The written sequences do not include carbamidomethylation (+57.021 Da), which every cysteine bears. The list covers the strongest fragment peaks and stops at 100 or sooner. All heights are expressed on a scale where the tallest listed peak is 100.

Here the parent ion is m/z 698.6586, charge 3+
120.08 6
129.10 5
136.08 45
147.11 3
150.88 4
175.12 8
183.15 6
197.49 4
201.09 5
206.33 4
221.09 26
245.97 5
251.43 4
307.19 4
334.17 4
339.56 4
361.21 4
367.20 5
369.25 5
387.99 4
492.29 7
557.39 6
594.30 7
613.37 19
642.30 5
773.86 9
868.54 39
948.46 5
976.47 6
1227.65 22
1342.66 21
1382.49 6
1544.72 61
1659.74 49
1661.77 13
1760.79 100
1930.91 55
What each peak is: imm(Y) = 136.08, y1 = 175.12, b2 = 221.09, b3 = 334.17, y8^2 = 492.29, y4 = 557.39, y7 = 868.54, y10 = 1227.65, y11 = 1342.66, y13 = 1544.72, y14 = 1659.74, y15 = 1760.79, y17 = 1930.91
Sequences that fit:
* YGLTDSDDEDDVPDLLRR (confidence 99%)
Mods: none
Precursor mass error: -0.4 ppm
Share of listed intensity explained: 75%
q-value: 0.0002
Measured neutral mass: 2092.954 Da
Stretches of unproven order: S6-D7, E9-D10, V12-D14, L15-R17

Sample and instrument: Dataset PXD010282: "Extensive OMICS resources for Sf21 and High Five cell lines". Species listed for the study: Spodoptera frugiperda and Trichoplusia ni. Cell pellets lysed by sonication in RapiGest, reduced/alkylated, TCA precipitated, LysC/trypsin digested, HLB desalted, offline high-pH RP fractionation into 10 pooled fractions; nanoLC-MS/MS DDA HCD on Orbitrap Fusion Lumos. Recorded for this sample: strain: High Five; material: cells; extract: tryptic peptides, high pH reversed-phase prefractionated; method: MaxQuant Andromeda peak list, HCD FTMS. The protease here was trypsin. Fragment peaks have been charge-reduced to 1+ wherever their charge could be determined.